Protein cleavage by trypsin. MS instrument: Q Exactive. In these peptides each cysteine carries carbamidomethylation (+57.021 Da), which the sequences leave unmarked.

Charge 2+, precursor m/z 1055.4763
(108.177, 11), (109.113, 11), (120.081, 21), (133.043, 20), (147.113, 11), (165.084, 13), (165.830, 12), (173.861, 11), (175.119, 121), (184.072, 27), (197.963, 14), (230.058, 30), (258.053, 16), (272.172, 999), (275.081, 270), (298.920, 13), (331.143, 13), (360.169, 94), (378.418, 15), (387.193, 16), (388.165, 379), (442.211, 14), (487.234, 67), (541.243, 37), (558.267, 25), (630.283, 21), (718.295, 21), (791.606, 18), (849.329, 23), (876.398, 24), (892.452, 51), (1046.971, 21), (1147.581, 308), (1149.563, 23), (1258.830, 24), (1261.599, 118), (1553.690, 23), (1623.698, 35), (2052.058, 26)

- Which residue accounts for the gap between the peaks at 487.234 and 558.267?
  Peak-to-peak difference 71.033; matches alanine (A), residue mass 71.037.

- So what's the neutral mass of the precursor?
  The m/z less the proton mass (1.00728), all multiplied by 2, is 2108.938 Da.

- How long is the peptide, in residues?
  19 residues.

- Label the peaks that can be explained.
  120.081 is immonium F, 133.043 is a1+, 175.119 is y1+, 258.053 is b2-NH3+, 272.172 is y2+, 275.081 is b2+, 331.143 is int VAC, 360.169 is a3+, 387.193 is y3+, 388.165 is b3+, 487.234 is b4+, 541.243 is b5-NH3+, 558.267 is b5+, 718.295 is b6+, 849.329 is b7+, 892.452 is y8+, 1046.971 is precursor-NH3++, 1147.581 is y11+, 1261.599 is y12+, 1623.698 is y15+

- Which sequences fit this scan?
  CNIVACMNPSAGSFTIDPR 99%